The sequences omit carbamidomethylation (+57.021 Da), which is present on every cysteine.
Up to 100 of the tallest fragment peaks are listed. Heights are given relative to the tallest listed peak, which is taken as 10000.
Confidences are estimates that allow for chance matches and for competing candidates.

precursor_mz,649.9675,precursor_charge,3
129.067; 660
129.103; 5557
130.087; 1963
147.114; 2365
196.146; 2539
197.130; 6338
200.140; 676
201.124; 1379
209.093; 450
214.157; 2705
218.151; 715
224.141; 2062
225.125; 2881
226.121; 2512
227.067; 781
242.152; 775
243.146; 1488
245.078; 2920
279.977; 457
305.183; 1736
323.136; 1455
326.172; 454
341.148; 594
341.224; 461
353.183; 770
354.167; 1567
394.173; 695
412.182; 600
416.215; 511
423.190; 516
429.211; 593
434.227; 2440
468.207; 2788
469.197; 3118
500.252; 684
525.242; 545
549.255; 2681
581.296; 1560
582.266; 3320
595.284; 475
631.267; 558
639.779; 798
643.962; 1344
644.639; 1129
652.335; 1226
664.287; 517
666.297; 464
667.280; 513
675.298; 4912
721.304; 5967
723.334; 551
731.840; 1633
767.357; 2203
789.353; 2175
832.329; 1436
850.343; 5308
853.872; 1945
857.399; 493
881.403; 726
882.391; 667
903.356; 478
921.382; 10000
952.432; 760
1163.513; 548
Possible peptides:
1) QLEDIADNKAEGDDESAK (very high)
Modified residues: none | Chemical formula: C78H126N22O36 | Monoisotopic mass: 1946.8705 Da | Precursor mass error: +5.2 ppm | Cleavages seen: 16 of 17 | Precursor neutral mass: 1946.881 Da | Residues the ladder does not order: Q1-L2
Fragment ions:
129.103	y1-H2O
130.087	y1-NH3
147.114	y1
200.140	y2-H2O
201.124	y2-NH3
214.157	a2
218.151	y2
224.141	b2-H2O
225.125	b2-NH3
227.067	ED-H2O internal
242.152	b2
243.146	NK internal
245.078	ED internal
305.183	y3
353.183	b3-H2O
354.167	b3-NH3
416.215	y4-H2O
429.211	ADNK internal
434.227	y4
468.207	b4-H2O
469.197	b4-NH3
525.242	y10++
549.255	y5
581.296	b5-H2O
582.266	y11++
631.267	y12-NH3++
639.779	y12++
643.962	precursor-H2O+++
652.335	b6-H2O
664.287	y6
666.297	y13-H2O++
675.298	y13++
721.304	y7
723.334	y14-NH3++
731.840	y14++
767.357	b7-H2O
789.353	y15++
832.329	y8-H2O
850.343	y8
853.872	y16++
881.403	b8-H2O
882.391	b8-NH3
921.382	y9
1163.513	y11

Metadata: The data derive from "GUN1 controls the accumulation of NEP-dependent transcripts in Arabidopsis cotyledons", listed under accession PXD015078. This one is from Arabidopsis thaliana. Soluble protein extracts from 6-day-old seedlings grown on plates with or without the plastid translation inhibitor lincomycin were analysed by DDA proteomics to find chloroplast transit peptide fragments. Wild type and gun1 mutants were compared; the runs here are wild type (Col-0) only. Experimental condition: strain: Col-0; genotype: wild type; material: seedlings (cotyledons); treatment: lincomycin; time: 6 days after sowing; extract: soluble protein fraction. Proteins were cut into peptides with trypsin. The mass spectrometer was Q Exactive.